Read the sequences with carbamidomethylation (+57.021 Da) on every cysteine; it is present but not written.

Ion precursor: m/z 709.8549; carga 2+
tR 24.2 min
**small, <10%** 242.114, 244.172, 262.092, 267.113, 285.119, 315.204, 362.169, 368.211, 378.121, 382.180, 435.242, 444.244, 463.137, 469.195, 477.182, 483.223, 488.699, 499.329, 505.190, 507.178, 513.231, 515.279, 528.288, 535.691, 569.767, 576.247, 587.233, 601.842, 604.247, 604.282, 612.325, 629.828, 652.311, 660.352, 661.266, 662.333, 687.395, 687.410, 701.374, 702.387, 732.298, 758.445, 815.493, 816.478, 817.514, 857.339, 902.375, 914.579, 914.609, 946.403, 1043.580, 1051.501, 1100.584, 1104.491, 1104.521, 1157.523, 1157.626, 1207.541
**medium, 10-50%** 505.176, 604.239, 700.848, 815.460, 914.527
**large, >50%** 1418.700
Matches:
  CTGGEVGATSALAPK (high)
Precursor mass error: +5.7 ppm
Explained intensity: 64%
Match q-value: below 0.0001
Source protein: Large ribosomal subunit protein uL11 (RPL12, P30050)
Residues: 17-31
Protein's organism: Homo sapiens
Annotation: 315.204 [y(3)] | 477.182 [a(5)] | 499.329 [y(5)] | 505.176 [b(5)] | 576.247 [a(6)] | 604.239 [b(6)] | 629.828 [y(14)++] | 661.266 [b(7)] | 687.410 [y(7)] | 700.848 [precursor-H2O++] | 732.298 [b(8)] | 758.445 [y(8)] | 815.460 [y(9)] | 902.375 [b(10)-H2O] | 914.527 [y(10)] | 1043.580 [y(11)] | 1100.584 [y(12)] | 1104.491 [b(12)] | 1157.523 [b(13)-H2O] | 1157.626 [y(13)] | 1418.700 [precursor]

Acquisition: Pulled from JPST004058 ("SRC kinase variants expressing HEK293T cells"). The specimen is from Homo sapiens. The sample: strain: HEK293T; material: cell lysate; extract: TiO2 phosphopeptide enrichment; genotype: GFP only (control). The proteins underwent trypsin digestion.